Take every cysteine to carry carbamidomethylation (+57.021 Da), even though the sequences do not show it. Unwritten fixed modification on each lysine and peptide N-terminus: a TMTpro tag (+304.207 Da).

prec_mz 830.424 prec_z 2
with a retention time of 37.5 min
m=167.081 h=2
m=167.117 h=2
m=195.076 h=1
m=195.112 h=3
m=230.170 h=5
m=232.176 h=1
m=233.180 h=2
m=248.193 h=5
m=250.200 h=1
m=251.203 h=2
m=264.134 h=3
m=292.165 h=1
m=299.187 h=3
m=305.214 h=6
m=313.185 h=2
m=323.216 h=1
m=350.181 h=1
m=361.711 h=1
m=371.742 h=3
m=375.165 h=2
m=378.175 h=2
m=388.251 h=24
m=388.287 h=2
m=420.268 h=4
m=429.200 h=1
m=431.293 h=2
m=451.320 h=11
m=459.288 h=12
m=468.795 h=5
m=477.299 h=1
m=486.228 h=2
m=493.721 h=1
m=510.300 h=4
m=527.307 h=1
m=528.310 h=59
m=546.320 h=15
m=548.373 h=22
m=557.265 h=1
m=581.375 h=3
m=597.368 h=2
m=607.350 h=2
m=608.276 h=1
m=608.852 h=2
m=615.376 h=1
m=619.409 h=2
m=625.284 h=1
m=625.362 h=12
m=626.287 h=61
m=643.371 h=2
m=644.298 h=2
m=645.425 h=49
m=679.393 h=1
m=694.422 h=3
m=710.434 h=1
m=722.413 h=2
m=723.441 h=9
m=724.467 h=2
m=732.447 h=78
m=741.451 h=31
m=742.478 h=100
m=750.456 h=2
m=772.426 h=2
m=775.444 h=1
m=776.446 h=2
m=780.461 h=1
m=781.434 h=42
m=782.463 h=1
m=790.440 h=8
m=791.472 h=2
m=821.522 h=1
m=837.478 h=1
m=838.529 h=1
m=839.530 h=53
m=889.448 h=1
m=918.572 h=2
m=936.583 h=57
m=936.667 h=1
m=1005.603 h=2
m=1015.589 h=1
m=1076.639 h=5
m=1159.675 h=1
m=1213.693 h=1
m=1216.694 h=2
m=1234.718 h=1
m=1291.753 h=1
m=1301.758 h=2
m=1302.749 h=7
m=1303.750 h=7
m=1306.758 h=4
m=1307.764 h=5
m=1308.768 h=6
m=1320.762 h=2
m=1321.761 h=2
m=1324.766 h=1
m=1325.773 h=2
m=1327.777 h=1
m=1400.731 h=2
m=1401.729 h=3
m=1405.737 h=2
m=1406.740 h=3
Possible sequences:
- T[Phospho]AS[Phospho]PPPPPK (0.99)
Mods: phosphorylation on T1 and phosphorylation on S3
Cleavages seen: 8 of 8
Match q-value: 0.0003
From protein: Serine/arginine repetitive matrix protein 1 (SRRM1, Q8IYB3)
Location: 614-622
Precursor neutral mass: 1658.833 Da
Annotated peaks: int PP-CO at 167.12, int PP at 195.11, int PPP at 292.17, cleaved tag at 305.21, y4 2+ at 371.74, y5 2+ at 420.27, y1 at 451.32, b2-H3PO4 at 459.29, y6 2+ at 468.80, b1 at 486.23, y2 at 548.37, b2 at 557.27, b3-H3PO4 at 626.29, y3 at 645.43, y4-H2O at 724.47, y4 at 742.48, precursor-H3PO4 2+ at 781.43, y5 at 839.53, y6 at 936.58, y7-H3PO4 at 1005.60, y8-H3PO4 at 1076.64

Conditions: Organism(s): Homo sapiens. Sample details: run type: fraction series; extract: Fe-NTA phosphopeptide enrichment; fraction: 9. Protease used: trypsin. Instrument: Orbitrap Ascend; fragmentation: HCD.